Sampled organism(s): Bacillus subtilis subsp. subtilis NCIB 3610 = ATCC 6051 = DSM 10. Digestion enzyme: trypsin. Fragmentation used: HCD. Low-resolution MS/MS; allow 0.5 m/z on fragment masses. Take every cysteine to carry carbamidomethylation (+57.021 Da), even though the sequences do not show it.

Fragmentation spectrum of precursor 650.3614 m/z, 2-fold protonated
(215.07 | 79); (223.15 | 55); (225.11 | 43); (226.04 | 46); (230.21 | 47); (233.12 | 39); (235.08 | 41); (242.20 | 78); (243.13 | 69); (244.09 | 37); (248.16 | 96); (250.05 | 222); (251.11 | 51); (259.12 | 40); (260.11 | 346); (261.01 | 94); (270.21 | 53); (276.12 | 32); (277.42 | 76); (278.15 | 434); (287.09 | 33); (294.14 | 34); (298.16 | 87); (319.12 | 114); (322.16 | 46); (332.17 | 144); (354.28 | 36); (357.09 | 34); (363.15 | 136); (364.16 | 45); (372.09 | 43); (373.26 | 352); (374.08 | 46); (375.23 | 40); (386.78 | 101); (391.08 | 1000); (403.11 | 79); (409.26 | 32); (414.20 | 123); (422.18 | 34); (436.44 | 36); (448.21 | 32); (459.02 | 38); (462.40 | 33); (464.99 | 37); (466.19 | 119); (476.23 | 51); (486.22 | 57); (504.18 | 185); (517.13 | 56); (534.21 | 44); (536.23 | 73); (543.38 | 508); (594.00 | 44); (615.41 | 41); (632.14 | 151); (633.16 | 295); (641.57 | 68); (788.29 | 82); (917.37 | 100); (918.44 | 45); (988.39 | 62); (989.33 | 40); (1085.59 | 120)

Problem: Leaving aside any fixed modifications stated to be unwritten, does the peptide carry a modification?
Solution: Negative.

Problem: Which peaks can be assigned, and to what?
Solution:
- 276.12: y2 +EK
- 517.13: y4 +KI
- 632.14: y5 +D
- 788.29: y7 +GV
- 917.37: y8 +E
- 988.39: y9 +A
- 1085.59: y10 +P
- 543.38: y10++
- 215.07: b2 +LT
- 259.12: y2-NH3
- 372.09: y3-NH3
- 294.14: b3-H2O
- 918.44: y8 isotope
- 989.33: y9 isotope

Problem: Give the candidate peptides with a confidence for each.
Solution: LTPAEGVDKIEK - 99%

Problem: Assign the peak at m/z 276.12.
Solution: The signal at m/z 276.12 corresponds to y2, namely the last 2 residues (EK), charge 1+.

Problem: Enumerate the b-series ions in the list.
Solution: b2.

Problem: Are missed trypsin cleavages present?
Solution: Number missed: 1, directly after K9.